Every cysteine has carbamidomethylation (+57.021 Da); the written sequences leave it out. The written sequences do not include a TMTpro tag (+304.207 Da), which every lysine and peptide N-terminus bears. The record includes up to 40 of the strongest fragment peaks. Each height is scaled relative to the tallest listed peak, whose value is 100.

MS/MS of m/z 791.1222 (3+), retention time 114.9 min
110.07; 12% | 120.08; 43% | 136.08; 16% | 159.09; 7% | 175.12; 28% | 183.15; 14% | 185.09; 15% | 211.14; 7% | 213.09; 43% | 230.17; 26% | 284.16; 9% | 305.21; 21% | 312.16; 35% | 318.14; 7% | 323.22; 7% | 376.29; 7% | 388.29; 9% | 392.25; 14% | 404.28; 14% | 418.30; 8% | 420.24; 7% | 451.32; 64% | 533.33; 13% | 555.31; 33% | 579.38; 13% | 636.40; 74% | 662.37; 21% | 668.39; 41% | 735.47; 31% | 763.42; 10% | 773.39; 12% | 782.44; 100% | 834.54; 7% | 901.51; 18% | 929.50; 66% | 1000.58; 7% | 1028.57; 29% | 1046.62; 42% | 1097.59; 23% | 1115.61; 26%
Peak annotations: y1+ = 451.32 | y2+ = 579.38 | y3+ = 636.40 | y4+ = 735.47 | y5+ = 834.54 | y7+ = 1046.62 | b1+ = 392.25 | b2+ = 555.31 | b3+ = 668.39 | b4+ = 782.44 | b5+ = 929.50 | b6+ = 1028.57 | b7+ = 1115.61 | b7-H2O+ = 1097.59 | a5+ = 901.51 | a6+ = 1000.58 | internal PL-CO = 183.15 | internal SP = 185.09 | internal PL = 211.14 | internal PD = 213.09 | internal VSP = 284.16 | internal PDV = 312.16 | imm F = 120.08 | imm Y = 136.08 | cleaved tag = 305.21
Top candidate: SYLNFVSPLPDVVGQK 0.99
Mods: only the fixed ones
Precursor error: +0.1 ppm
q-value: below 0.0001
Protein: Zinc finger protein 281 (Znf281, Q99LI5)
Location: 475-490
Organism: Mus musculus
Measured neutral mass: 2370.345 Da
Residues whose order the peaks leave open: P8-L9, P10-D11

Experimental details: The sample was taken from Mus musculus. Sample details: material: chondrocytes; extract: total protein (unenriched); fraction: 06. The peptides come from proteins digested with trypsin. Spectra from Orbitrap Fusion Lumos.